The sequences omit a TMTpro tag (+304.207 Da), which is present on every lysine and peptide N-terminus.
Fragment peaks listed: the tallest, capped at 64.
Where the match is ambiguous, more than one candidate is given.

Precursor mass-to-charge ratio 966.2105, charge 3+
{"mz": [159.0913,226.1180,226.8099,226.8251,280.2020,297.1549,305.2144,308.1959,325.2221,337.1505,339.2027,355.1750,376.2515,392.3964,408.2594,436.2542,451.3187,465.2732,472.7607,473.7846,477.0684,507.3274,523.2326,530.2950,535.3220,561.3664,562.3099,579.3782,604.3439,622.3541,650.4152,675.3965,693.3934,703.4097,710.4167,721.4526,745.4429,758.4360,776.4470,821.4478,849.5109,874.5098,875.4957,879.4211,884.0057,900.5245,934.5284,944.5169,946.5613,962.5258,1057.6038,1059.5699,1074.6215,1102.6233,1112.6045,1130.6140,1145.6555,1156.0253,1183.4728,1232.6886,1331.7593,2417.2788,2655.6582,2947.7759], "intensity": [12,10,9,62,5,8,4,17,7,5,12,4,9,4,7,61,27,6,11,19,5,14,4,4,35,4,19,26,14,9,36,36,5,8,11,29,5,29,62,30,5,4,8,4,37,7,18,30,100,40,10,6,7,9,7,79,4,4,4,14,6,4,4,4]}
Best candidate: AGEITWPAPPIQVSAQPQAAQK
Confidence: 99%
Modifications: only the fixed ones | Chemical formula: C119[13C]14H212N30[15N]4O37 | Monoisotopic mass: 2895.6104 Da | Error: -0.2 ppm | Explained intensity: 79% | Backbone bonds with an ion: 17 of 21 | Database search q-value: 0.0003 | Measured neutral mass: 2895.610 Da
Fragment matches: [(946.5613, "y6"), (1130.6140, "b8"), (776.4470, "b5"), (436.2542, "int PPIQ"), (962.5258, "b6"), (884.0057, "y14^2"), (650.4152, "y3"), (675.3965, "b4"), (535.3220, "int PPIQV"), (944.5169, "b6-H2O"), (758.4360, "b5-H2O"), (721.4526, "y4"), (451.3187, "y1"), (579.3782, "y2"), (473.7846, "y6^2"), (562.3099, "b3"), (934.5284, "a6"), (308.1959, "int PPI"), (1232.6886, "y9"), (604.3439, "int PAPPIQ"), (159.0913, "imm. W"), (339.2027, "int PIQ"), (226.1180, "int QP"), (1057.6038, "y7-NH3"), (622.3541, "int PPIQVS"), (376.2515, "b1"), (1102.6233, "a8"), (875.4957, "y14-NH3^2"), (297.1549, "int AQP"), (1112.6045, "b8-H2O"), (1074.6215, "y7"), (1059.5699, "b7"), (1331.7593, "y10"), (465.2732, "y6-NH3^2"), (849.5109, "y5"), (1145.6555, "y8"), (305.2144, "whole tag"), (561.3664, "y2-H2O"), (355.1750, "int WPA")]

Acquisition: The proteins underwent trypsin digestion. Instrument of acquisition: Orbitrap Fusion Lumos.